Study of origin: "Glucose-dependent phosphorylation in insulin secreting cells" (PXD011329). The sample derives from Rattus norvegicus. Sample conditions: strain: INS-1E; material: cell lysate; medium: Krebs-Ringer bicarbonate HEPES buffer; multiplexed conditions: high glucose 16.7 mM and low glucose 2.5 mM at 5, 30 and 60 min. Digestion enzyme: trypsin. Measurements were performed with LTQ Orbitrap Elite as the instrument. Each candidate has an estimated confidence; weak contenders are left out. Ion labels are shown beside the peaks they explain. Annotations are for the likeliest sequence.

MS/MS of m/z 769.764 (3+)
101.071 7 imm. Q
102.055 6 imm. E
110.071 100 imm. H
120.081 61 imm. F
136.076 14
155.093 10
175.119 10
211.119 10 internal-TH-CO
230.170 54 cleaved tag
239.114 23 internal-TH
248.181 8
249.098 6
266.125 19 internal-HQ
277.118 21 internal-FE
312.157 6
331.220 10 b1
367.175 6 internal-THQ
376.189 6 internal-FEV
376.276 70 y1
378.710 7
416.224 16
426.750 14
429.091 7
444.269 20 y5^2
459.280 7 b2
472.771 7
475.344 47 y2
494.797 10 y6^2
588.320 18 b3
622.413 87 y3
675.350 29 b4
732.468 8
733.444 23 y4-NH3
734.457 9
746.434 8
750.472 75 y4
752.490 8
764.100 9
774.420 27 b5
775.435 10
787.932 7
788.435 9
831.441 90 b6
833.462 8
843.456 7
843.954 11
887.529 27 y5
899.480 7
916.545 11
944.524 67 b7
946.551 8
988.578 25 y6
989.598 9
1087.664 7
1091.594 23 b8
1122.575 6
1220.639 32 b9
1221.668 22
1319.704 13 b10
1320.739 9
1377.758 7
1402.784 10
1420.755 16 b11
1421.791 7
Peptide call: [+229.1629]-TQESVGIFEVTHQFVK[+229.1629]
Probability: 99%
Lower-ranked matches: none
Modified residues: a TMT 6/10/11-plex tag on the N-terminus and a TMT 6/10/11-plex tag on K16
Molecular formula: C100[13C]8H169N23[15N]2O30
Monoisotopic mass: 2306.2676 Da
Matched intensity: 77%
Backbone bonds with an ion: 15 of 15
Protein: CXXC motif containing zinc binding protein (Czib, Q498R7)
Precursor neutral mass: 2306.270 Da